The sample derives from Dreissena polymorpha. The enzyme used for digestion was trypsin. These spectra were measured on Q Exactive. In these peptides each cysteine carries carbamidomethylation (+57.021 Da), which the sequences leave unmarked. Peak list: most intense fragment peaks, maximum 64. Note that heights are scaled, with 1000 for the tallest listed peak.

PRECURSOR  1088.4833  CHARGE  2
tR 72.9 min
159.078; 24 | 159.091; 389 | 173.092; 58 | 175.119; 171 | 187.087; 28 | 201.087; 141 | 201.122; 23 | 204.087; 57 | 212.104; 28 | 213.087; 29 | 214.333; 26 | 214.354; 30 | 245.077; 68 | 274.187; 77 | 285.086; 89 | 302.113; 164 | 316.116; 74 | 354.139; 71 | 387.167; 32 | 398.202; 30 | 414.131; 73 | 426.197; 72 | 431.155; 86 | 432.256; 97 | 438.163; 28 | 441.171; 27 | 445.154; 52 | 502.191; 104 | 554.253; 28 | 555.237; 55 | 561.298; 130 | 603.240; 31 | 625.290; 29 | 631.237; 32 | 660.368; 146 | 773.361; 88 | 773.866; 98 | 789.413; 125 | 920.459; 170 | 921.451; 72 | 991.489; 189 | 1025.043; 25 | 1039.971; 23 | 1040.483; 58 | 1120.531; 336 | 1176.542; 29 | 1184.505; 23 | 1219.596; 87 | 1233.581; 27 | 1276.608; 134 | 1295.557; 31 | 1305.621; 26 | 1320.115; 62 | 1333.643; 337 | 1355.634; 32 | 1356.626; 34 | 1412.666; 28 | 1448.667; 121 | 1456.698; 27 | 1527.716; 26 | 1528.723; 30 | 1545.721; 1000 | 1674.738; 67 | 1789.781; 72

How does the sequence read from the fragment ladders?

Precursor at m/z 1088.4833 and 2+, hence neutral mass 2174.952 Da.

y ions in order from the C-terminus, measured from water plus a proton (19.018):
y1 175.119: +156.101 = R
y2 274.187: +99.068 = V
y4 432.256: +158.069 = a gap that may be A + S, or G + T (this step gives no order)
y5 561.298: +129.042 = E
y6 660.368: +99.070 = V
y7 789.413: +129.045 = E
y8 920.459: +131.046 = M
y9 991.489: +71.030 = A
y10 1120.531: +129.042 = E
y11 1219.596: +99.065 = V
y12 1276.608: +57.012 = G
y13 1333.643: +57.035 = G
y14 1448.667: +115.024 = D
y15 1545.721: +97.054 = P
y17 1789.781: +244.060 = a gap that may be D + E (this step gives no order)
From the final y ion to the full peptide (MH+): 386.18 = a gap that this step does not resolve

b-ion series, N-terminus onward, starting at 1.007 (a proton):
b2 201.087: +200.080 = a gap that may be A + E (this step gives no order)
b3 387.167: +186.080 = W
b4 502.191: +115.024 = D
b5 631.237: +129.046 = E

So far the sequence reads [200.080 Da]WDEPDGGVEAMEVE[158.069 Da]VR, with masses in place of the unread parts.

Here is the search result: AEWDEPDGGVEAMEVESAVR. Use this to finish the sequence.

AE accounts for the 200.080 gap (calc. 200.080).
SA accounts for the 158.069 gap (calc. 158.069).
Whole peptide: calculated 2174.943 Da, measured 2174.952.

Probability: 99%
Labelled peaks:
159.078: internal SA
159.091: imm. W
173.092: a2
175.119: y1
201.087: b2
213.087: internal PD
245.077: internal DE
274.187: y2
302.113: internal WD
387.167: b3
426.197: internal PDGGV
431.155: internal EWD
432.256: y4
502.191: b4
555.237: internal PDGGVE
561.298: y5
603.240: a5
631.237: b5
660.368: y6
773.361: y15^2+
773.866: y15^2+ isotope
789.413: y7
920.459: y8
991.489: y9
1120.531: y10
1219.596: y11
1276.608: y12
1333.643: y13
1448.667: y14
1527.716: y15-H2O
1528.723: y15-H2O isotope
1545.721: y15
1674.738: y16
1789.781: y17
Apparently also in the isolation window: SEHSLASSLSSVGPITVAADCSDRGFMYYR (3+), giving b3 354.139, b4 441.171, b5 554.253, b6 625.290